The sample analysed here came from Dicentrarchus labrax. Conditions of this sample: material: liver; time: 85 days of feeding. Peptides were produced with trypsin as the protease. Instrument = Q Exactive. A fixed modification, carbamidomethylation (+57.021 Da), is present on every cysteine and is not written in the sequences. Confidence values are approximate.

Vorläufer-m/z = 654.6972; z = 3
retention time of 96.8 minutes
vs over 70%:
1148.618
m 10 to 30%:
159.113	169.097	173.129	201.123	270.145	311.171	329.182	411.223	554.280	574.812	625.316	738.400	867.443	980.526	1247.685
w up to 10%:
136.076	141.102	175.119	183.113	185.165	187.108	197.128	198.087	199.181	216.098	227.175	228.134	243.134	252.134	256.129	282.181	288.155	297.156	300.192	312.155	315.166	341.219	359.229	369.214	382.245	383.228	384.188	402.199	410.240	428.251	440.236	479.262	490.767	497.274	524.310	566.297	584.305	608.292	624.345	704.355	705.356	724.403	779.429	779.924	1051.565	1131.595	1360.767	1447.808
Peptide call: ISSVQSIVPALEIANQHR - confident, 99%
PTMs: none
Molecular formula: C85H144N26O27
Monoisotopic mass: 1961.0694 Da
Precursor error: +0.2 ppm
Share of listed intensity explained: 88%
Bond coverage: 14 of 17
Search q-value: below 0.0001
Observed mass: 1961.070 Da
Order taken from the database: I1-S2, V4-Q5, Q16-H17
What each peak is:
1148.62: y10
574.81: y10++
270.15: b3-H2O
625.32: y5
738.40: y6
867.44: y7
201.12: b2
1247.69: y11
173.13: a2
159.11: int SV-CO
329.18: int QSI
411.22: int PALE
311.17: int QSI-H2O
980.53: y8
554.28: y4
169.10: int PA
175.12: y1
282.18: int PAL
1051.57: y9
228.13: int VQ
141.10: int PA-CO
216.10: int QS
183.11: b2-H2O
369.21: b4-H2O
198.09: int QS-H2O
624.35: y11++
1131.60: y10-NH3
402.20: int SSVQ
187.11: int SV
566.30: y10-NH3++
428.25: int VQSI
497.27: b5-H2O
584.31: b6-H2O
315.17: int SVQ
297.16: int SVQ-H2O
243.13: int LE
300.19: int SIV
1447.81: y13
288.16: b3
779.92: y14-NH3++
1360.77: y12
490.77: y8++
524.31: int PALEI
608.29: y5-NH3
440.24: y3
197.13: int VP
724.40: y13++
779.43: y14-H2O++